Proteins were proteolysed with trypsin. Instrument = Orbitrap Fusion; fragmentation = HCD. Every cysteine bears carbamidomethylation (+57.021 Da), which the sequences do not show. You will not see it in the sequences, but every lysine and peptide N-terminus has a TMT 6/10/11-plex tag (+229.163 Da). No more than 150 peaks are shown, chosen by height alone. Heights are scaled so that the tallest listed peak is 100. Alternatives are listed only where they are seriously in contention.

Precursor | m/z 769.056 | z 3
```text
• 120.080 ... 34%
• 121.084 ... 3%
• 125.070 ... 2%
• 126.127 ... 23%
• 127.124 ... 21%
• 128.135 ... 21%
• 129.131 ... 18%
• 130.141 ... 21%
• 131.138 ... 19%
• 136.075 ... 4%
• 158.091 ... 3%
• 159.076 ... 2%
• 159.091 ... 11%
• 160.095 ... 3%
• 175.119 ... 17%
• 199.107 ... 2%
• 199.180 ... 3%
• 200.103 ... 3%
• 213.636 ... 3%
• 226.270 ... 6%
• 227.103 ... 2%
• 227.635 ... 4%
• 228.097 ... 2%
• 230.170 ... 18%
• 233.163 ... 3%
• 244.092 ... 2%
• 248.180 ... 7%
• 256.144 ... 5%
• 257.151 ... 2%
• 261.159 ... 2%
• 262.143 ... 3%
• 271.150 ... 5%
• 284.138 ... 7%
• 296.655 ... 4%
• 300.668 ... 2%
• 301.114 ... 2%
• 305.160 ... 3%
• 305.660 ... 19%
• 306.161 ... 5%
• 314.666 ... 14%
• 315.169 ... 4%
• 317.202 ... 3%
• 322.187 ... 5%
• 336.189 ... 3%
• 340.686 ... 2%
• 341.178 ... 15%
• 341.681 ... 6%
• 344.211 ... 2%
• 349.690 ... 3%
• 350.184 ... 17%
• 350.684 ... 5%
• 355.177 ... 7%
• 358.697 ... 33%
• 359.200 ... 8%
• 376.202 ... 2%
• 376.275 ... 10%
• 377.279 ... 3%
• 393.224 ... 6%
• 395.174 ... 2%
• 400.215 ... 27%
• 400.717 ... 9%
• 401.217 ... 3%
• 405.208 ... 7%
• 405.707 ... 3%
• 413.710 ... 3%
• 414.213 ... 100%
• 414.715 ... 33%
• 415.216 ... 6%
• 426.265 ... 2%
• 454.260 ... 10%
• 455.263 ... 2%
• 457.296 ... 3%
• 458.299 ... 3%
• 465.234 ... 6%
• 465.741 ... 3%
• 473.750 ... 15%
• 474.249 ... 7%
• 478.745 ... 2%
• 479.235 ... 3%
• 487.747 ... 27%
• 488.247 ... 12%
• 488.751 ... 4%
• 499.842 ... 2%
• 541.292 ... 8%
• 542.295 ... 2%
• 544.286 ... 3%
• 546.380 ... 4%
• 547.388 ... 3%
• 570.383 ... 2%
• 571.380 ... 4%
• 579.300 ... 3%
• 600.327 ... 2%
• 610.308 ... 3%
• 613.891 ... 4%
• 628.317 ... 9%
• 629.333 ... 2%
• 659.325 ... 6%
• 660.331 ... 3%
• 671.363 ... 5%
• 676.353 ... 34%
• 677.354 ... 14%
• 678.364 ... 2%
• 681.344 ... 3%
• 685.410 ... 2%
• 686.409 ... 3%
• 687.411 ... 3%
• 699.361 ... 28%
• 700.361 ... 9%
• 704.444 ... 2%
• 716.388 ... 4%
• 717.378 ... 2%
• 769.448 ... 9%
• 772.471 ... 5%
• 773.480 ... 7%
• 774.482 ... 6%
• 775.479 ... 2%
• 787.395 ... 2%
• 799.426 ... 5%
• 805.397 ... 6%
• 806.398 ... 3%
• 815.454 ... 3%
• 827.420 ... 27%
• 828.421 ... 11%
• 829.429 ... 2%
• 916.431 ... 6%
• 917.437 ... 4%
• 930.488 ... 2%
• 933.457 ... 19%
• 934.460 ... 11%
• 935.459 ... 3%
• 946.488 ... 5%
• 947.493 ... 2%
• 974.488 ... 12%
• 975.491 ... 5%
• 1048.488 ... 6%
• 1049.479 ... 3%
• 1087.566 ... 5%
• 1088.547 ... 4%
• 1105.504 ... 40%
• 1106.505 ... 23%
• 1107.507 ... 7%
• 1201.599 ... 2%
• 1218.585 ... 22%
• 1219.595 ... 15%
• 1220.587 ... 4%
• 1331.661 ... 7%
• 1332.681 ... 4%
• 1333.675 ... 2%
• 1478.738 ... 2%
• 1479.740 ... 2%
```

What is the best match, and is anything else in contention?
SHSSAQFLIGDQEPWAFR
Conf.: 99%

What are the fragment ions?
120.080 F immonium, 121.084 F immonium isotope, 126.127 reporter ion, 127.124 reporter ion, 128.135 reporter ion, 129.131 reporter ion, 130.141 reporter ion, 131.138 reporter ion, 158.091 y1-NH3, 159.076 internal SA, 159.091 W immonium, 160.095 W immonium isotope, 175.119 y1, 199.107 internal EP-CO, 200.103 internal AQ, 227.103 internal EP, 227.635 b2++, 230.170 whole tag, 233.163 internal FL-CO, 244.092 internal DQ, 256.144 internal PW-CO, 261.159 internal FL, 262.143 b3-H2O++, 271.150 b3++, 284.138 internal PW, 301.114 internal GDQ, 305.160 y2-NH3, 305.660 b4-H2O++, 306.161 b4-H2O++ isotope, 314.666 b4++, 315.169 b4++ isotope, 317.202 b1, 322.187 y2, 341.178 b5-H2O++, 341.681 b5-H2O++ isotope, 350.184 b5++, 350.684 b5++ isotope, 355.177 internal PWA, 393.224 y3, 405.208 b6-H2O++, 405.707 b6-H2O++ isotope, 414.213 b6++, 414.715 b6++ isotope, 415.216 b6++ 2nd isotope, 426.265 a2, 454.260 b2, 455.263 b2 isotope, 478.745 b7-H2O++, 479.235 b7-NH3++, 487.747 b7++, 488.247 b7++ isotope, 488.751 b7++ 2nd isotope, 541.292 b3, 542.295 b3 isotope, 544.286 b8++, 579.300 y4, 610.308 b4-H2O, 659.325 y5-NH3, 660.331 y5-NH3 isotope, 671.363 a5, 676.353 y5, 677.354 y5 isotope, 681.344 b5-H2O, 699.361 b5, 700.361 b5 isotope, 799.426 a6, 805.397 y6, 806.398 y6 isotope, 827.420 b6, 828.421 b6 isotope, 829.429 b6 2nd isotope, 916.431 y7-NH3, 917.437 y7-NH3 isotope, 933.457 y7, 934.460 y7 isotope, 935.459 y7 2nd isotope, 946.488 a7, 947.493 a7 isotope, 974.488 b7, 975.491 b7 isotope, 1048.488 y8, 1087.566 b8, 1105.504 y9, 1106.505 y9 isotope, 1107.507 y9 2nd isotope, 1218.585 y10, 1219.595 y10 isotope, 1331.661 y11, 1478.738 y12, 1479.740 y12 isotope

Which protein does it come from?
Protein O-GlcNAcase (OGA, O60502), residues 665 to 682.

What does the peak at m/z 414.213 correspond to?
Identity of m/z 414.213: b6++ - the first 6 residues (SHSSAQ), charge 2+.

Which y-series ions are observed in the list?
y1, y2, y3, y4, y5, y6, y7, y8, y9, y10, y11 and y12.

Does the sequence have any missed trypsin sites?
Missed cleavages: none.